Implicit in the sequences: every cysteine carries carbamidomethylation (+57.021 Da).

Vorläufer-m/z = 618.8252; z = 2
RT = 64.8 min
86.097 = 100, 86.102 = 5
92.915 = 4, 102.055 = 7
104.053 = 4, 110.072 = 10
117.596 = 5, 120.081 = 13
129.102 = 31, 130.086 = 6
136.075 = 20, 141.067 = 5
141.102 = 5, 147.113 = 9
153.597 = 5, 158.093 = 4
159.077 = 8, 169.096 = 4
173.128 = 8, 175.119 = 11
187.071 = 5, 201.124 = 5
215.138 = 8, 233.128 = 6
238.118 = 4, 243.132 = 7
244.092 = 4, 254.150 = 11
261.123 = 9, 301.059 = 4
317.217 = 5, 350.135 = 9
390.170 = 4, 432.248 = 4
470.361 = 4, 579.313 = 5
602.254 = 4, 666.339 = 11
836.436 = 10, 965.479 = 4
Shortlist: {"ASIEGLSFDVAK": "confident"}
PTMs: none | Elemental formula: C55H89N13O19 | Calculated monoisotopic mass: 1235.6398 Da | Precursor mass error: -3.2 ppm | Intensity explained: 68% | Backbone bonds with an ion: 8 of 11 | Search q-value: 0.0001 | Protein: Solute-binding protein family 3/N-terminal domain-containing protein (NITMOv2_3202, A0A0K2GF71) | Location: 335-346 | Organism: Nitrospira moscoviensis | Precursor neutral mass: 1235.636 Da | Residues whose order the peaks leave open: A1-S2, G5-L6, V10-A11
What each peak is: y1 147.113, y3 317.217, y4 432.248, y5 579.313, y6 666.339, y8 836.436, y9 965.479, b2 159.077, y1-H2O 129.102, y1-NH3 130.086, y2-NH3 201.124, b2-H2O 141.067, b3-H2O 254.150, int. EG 187.071, int. IE-CO 215.138, int. IE 243.132, int. SFD 350.135, immonium L/I 86.097, immonium E 102.055, immonium F 120.081

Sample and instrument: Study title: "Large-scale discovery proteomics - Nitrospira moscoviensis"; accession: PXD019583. Material from Nitrospira moscoviensis was analysed. The proteins were cleaved with trypsin. The measurements were made on Q Exactive.